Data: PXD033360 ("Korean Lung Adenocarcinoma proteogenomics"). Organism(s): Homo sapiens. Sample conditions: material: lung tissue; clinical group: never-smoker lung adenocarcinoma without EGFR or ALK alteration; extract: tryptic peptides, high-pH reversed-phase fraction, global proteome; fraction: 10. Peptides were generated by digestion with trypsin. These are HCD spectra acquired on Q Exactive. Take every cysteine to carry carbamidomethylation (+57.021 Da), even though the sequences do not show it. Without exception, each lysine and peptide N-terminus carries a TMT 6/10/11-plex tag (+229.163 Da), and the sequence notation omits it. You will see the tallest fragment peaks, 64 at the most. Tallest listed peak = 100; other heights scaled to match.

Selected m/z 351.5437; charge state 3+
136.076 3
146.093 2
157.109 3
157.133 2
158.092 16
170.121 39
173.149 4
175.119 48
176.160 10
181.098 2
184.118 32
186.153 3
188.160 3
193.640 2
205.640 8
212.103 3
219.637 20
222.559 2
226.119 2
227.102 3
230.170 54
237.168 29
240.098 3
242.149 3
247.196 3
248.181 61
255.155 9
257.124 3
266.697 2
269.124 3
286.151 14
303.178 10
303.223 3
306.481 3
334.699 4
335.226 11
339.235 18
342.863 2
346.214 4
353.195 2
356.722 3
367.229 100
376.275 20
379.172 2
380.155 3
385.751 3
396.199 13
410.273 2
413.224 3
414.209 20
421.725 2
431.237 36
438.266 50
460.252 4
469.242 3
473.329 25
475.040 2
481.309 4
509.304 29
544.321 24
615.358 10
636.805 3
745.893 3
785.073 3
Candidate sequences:
  HAAIQQR (firm)
Precursor error: +0.3 ppm
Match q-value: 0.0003
Source protein: Arf-GAP with coiled-coil, ANK repeat and PH domain-containing protein 3 (ACAP3, Q96P50)
Species: Homo sapiens
Stretches of unproven order: none
Labelled peaks:
136.076 3 ?
146.093 2 ?
157.109 3 y1-H2O
157.133 2 ?
158.092 16 y1-NH3
170.121 39 ?
173.149 4 ?
175.119 48 y1
176.160 10 ?
181.098 2 ?
184.118 32 b1(2+)
186.153 3 ?
188.160 3 ?
193.640 2 ?
205.640 8 ?
212.103 3 ?
219.637 20 b2(2+)
222.559 2 ?
226.119 2 ?
227.102 3 ?
230.170 54 cleaved tag
237.168 29 ?
240.098 3 ?
242.149 3 int(IQ)
247.196 3 ?
248.181 61 ?
255.155 9 b3(2+)
257.124 3 int(QQ)
266.697 2 ?
269.124 3 ?
286.151 14 y2-NH3
303.178 10 y2
303.223 3 ?
306.481 3 ?
334.699 4 ?
335.226 11 ?
339.235 18 a1
342.863 2 ?
346.214 4 ?
353.195 2 ?
356.722 3 ?
367.229 100 b1
376.275 20 ?
379.172 2 ?
380.155 3 ?
385.751 3 ?
396.199 13 ?
410.273 2 a2
413.224 3 y3-H2O
414.209 20 y3-NH3
421.725 2 ?
431.237 36 y3
438.266 50 b2
460.252 4 ?
469.242 3 ?
473.329 25 ?
475.040 2 ?
481.309 4 a3
509.304 29 b3
544.321 24 y4
615.358 10 y5
636.805 3 ?
745.893 3 ?
785.073 3 ?